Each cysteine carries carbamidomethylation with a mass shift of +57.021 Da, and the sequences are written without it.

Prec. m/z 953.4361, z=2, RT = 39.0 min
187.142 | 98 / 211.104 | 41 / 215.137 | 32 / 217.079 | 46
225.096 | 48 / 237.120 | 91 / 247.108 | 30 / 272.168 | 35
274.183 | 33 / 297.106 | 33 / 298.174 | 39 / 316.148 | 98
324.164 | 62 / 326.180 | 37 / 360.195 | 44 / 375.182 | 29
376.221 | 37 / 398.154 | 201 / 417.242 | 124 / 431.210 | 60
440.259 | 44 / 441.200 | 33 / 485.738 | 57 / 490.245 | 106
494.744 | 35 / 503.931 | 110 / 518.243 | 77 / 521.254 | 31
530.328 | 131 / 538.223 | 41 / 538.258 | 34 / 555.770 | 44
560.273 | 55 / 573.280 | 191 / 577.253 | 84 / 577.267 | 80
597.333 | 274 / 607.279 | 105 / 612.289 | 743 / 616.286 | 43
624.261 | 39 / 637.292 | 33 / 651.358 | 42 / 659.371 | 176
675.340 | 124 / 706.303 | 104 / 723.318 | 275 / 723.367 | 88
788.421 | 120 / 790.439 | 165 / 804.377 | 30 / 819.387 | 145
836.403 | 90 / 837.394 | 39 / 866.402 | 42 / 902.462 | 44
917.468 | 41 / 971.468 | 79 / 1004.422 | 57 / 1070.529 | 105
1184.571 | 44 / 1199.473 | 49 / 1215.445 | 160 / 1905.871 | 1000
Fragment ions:
417.242,y(3)
530.328,y(4)
573.280,y(9)++
624.261,b(11)++
659.371,y(5)
788.421,y(6)
902.462,y(7)
1004.422,b(9)
1905.871,precursor
Peptide matches: {"TKAEEDSENNEELIER": 0.90}
Mods: none
Formula: C76H124N22O35
Monoisotopic mass: 1904.8599 Da
Precursor error: -1.2 ppm
Intensity explained: 28%
Bonds covered: 6 of 15
Organism: Cuniculiplasma divulgatum
Neutral mass: 1904.858 Da
Residues the ladder does not order: T1-S7, E8-N9, I14-R16

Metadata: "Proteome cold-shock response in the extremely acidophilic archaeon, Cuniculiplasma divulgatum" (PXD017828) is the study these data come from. Sample: Cuniculiplasma divulgatum. Cells bead-beaten in ammonium bicarbonate with protease inhibitors; RapiGest denaturation, DTT/iodoacetamide, overnight trypsin digestion; glycophosphorylase B standard spiked; nanoACQUITY UPLC with SYNAPT G2-Si label-free quantification. Recorded for this sample: strain: S5 (JCM 30642T); material: cells; medium: modified DSMZ medium 88. Digested with trypsin.